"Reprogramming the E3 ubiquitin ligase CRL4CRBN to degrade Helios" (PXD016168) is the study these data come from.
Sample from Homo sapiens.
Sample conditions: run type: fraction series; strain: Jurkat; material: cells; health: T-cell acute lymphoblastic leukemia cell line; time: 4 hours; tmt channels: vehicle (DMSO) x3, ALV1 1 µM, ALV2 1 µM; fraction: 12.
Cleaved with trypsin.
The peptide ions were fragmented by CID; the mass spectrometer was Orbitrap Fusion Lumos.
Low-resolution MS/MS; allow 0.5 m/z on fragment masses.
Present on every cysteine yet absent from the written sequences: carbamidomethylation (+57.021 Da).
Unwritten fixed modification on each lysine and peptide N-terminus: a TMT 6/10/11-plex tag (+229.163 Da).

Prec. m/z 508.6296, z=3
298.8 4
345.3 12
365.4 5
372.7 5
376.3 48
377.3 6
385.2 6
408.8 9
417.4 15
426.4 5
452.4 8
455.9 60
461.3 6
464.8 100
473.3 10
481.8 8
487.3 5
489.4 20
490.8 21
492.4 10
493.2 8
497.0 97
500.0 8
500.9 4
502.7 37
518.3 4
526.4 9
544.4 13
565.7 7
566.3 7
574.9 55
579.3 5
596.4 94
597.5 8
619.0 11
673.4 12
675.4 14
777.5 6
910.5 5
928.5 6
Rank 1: PVAVPSAEAQGLR
Conf.: confident, 99%
Other candidates: none close
Modified residues: only the fixed ones | Theoretical neutral mass: 1522.8670 Da | Cleavages seen: 7 of 12 | From protein: Ubinuclein-1 (UBN1, Q9NPG3) | Location: 268-280
Assignments: 464.8 y9++; 596.4 b4; 455.9 y9-H2O++; 502.7 prec-H2O+++; 490.8 b8++; 417.4 b7-H2O++; 675.4 b12++ or b5-H2O; 544.4 y5; 345.3 y3; 673.4 y6; 619.0 b11++; 473.3 y4; 526.4 y5-H2O or b9++; 481.8 b8-H2O++; 597.5 b4 isotope; 928.5 y9; 372.7 y7++; 910.5 y9-H2O